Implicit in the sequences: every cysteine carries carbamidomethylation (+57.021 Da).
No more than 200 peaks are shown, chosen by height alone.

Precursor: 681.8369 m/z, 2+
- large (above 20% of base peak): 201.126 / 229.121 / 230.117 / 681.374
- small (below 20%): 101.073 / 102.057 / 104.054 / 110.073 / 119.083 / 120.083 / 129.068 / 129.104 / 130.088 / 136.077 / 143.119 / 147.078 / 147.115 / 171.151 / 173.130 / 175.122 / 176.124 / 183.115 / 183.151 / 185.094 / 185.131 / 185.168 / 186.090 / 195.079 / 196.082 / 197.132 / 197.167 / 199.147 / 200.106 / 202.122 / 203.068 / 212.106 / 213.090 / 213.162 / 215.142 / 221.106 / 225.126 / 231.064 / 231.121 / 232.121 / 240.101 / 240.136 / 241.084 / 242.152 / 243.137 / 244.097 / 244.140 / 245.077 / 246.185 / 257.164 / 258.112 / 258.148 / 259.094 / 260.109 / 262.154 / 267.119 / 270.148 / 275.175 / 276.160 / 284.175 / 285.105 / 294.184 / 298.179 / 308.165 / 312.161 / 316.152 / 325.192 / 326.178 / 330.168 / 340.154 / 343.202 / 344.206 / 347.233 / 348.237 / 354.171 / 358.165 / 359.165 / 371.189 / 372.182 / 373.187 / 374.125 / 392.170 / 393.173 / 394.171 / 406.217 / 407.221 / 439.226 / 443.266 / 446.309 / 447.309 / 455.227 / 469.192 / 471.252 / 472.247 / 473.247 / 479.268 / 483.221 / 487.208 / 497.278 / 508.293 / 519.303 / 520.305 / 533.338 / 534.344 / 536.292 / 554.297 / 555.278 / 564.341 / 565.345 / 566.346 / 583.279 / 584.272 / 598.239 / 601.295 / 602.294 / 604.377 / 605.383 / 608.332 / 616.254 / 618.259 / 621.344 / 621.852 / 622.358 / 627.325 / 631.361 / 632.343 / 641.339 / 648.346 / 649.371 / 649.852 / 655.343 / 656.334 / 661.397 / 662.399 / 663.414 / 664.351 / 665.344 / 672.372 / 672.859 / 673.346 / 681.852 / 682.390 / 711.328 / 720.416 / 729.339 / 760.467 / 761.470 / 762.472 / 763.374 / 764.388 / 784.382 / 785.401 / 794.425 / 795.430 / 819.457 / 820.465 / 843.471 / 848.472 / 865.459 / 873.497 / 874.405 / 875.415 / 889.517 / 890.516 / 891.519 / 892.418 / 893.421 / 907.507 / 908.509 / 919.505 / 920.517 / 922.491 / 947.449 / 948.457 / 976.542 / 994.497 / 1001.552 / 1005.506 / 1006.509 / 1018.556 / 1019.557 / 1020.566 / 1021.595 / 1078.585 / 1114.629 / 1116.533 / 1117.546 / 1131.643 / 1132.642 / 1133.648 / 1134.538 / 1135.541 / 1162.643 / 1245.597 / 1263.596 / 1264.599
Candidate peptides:
#1 VEEIEDELMQK [0.99]
Mods: none
Elemental formula: C57H95N13O23S
Calculated mass: 1361.6384 Da
Explained intensity: 26%
Bonds covered: 10 of 10
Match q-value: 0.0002
Organism: Carnobacterium maltaromaticum
Fragment matches:
147.12  y1 +K
275.18  y2 +Q
406.22  y3 +M
519.30  y4 +L
648.35  y5 +E
763.37  y6 +D
892.42  y7 +E
1005.51  y8 +I
1263.60  y10 +EE
229.12  b2 +VE
358.17  b3 +E
471.25  b4 +I
129.10  y1-H2O
130.09  y1-NH3
257.16  y2-H2O
258.15  y2-NH3
874.41  y7-H2O
1116.53  y9-H2O
340.15  b3-H2O
201.13  a2
330.17  a3
354.17  int(EEI-H2O)
372.18  int(EEI)
374.13  int(EDE)
487.21  int(EIED)
101.07  imm. Q
102.06  imm. E
104.05  imm. M
359.17  b3 isotope
373.19  int(EEI) isotope
407.22  y3 isotope
520.31  y4 isotope
875.42  y7-H2O isotope
893.42  y7 isotope
1006.51  y8 isotope
1117.55  y9-H2O isotope
1264.60  y10 isotope

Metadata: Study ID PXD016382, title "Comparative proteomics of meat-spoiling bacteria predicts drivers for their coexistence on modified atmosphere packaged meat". The sample: material: bacterial cells; medium: meat simulation medium; time: exponential growth phase. Enzyme: trypsin. Which instrument and fragmentation? Q Exactive HF-X and HCD.